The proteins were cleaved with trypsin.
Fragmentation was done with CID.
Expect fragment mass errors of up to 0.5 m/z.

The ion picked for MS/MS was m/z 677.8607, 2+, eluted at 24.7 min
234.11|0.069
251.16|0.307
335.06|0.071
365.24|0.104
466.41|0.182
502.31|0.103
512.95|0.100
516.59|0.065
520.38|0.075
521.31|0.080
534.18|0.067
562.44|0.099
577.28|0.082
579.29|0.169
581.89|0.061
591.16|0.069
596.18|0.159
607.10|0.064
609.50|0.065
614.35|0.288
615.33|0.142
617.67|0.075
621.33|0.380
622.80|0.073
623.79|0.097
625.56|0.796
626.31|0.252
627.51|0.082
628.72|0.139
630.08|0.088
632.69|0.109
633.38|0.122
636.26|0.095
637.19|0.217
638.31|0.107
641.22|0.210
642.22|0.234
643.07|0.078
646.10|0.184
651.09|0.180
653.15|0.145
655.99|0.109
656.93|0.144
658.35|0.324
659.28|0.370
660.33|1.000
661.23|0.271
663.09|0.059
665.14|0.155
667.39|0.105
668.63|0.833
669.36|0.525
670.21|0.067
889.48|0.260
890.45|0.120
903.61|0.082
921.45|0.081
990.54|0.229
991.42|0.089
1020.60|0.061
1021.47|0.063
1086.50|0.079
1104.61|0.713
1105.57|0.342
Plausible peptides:
#1 LHNTPC[Carbamidomethyl]VVVTSK [99%]
Mods: carbamidomethylation on C6
Formula: C58H99N17O18S
Monoisotopic mass: 1353.7075 Da
Precursor mass error: -0.5 ppm
Intensity explained: 33%
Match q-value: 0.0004
Measured neutral mass: 1353.707 Da
Ion assignments: parent-H2O++ = 668.63 | y_10 = 1104.61 | y_11++ = 621.33 | y_10 13C = 1105.57 | b_2 = 251.16 | y_6-H2O = 614.35 | y_8 = 889.48 | y_9 = 990.54 | y_8 13C = 890.45 | b_3 = 365.24 | y_9 13C = 991.42 | b_8 = 921.45 | y_10-H2O = 1086.50 | y_3 = 335.06 | y_2 = 234.11 | b_9 = 1020.60